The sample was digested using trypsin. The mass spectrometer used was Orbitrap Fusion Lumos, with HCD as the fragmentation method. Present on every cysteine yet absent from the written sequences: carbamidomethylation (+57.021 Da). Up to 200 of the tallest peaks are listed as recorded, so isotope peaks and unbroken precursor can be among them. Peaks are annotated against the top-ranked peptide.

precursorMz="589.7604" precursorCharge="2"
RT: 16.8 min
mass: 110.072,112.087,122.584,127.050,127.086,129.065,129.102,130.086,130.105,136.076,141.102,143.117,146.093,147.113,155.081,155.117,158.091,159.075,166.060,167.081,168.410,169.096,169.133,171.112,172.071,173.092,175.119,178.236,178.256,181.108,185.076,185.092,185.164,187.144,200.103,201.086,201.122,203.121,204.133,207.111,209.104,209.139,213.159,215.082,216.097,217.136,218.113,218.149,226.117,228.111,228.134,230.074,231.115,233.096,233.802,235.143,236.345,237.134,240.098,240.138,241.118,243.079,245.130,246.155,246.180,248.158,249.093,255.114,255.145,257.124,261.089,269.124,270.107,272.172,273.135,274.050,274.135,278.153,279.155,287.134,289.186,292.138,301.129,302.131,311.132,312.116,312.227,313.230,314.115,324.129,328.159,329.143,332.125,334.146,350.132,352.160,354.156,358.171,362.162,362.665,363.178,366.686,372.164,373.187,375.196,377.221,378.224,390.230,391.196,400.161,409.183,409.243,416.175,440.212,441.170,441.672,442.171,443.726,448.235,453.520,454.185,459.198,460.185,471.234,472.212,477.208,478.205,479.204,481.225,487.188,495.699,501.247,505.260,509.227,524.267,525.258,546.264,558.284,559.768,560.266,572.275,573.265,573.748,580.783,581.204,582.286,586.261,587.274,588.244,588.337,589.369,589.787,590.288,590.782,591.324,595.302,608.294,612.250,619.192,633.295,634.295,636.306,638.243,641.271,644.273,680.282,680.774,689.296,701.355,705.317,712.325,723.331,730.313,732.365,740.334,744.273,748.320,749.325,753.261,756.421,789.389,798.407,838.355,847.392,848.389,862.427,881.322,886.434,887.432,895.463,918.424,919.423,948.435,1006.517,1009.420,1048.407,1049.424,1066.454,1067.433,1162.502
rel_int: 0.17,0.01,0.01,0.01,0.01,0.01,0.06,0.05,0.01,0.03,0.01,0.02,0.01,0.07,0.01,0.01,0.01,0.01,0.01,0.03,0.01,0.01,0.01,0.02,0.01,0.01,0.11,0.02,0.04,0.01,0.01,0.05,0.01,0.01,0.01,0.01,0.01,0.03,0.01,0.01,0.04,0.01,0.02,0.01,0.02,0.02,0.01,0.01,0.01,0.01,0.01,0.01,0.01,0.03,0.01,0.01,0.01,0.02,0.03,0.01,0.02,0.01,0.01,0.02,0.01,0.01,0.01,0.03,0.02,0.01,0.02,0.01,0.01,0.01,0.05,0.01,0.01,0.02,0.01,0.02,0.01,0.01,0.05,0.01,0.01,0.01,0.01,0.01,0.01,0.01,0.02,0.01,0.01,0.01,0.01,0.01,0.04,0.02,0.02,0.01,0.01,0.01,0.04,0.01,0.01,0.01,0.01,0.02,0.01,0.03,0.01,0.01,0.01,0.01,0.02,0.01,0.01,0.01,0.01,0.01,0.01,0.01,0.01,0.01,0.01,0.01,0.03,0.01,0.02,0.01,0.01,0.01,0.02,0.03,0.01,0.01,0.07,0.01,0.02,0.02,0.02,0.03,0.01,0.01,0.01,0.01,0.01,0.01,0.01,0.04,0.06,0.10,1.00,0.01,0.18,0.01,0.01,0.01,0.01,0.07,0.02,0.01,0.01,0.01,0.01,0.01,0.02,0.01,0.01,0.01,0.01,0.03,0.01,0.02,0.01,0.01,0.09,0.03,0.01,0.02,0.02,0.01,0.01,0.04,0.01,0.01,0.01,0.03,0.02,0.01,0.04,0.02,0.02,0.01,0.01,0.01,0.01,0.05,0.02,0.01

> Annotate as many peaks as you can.
y1+ = 175.119, y2+ = 246.155, y3+ = 375.196, y5+ = 546.264, y6+ = 633.295, y7+ = 748.320, y8+ = 847.392, y9+ = 918.424, b2+ = 261.089, b3+ = 332.125, y1-NH3+ = 158.091, y3-NH3+ = 358.171, y4-H2O+ = 471.234, y4-NH3+ = 472.212, y7-H2O+ = 730.313, b2-H2O+ = 243.079, b3-H2O+ = 314.115, a2+ = 233.096, int VDS = 302.131, Imm-R-NH3 = 112.087, y6+ M+1 = 634.295, y7+ M+1 = 749.325, y8+ M+1 = 848.389, y9+ M+1 = 919.423

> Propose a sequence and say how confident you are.
EMAVDSGNEAR
Assignment confidence: near certain
Could also be: none close

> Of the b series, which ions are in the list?
b2 and b3.

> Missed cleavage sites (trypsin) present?
Zero.

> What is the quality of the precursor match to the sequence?
The calculated value is m/z 589.7590, and the resulting error is +2.5 ppm.

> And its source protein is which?
Uncharacterized protein (Moth_0314, Q2RLP1), residues 162 to 172; the same sequence is also encoded elsewhere (other genes: 1).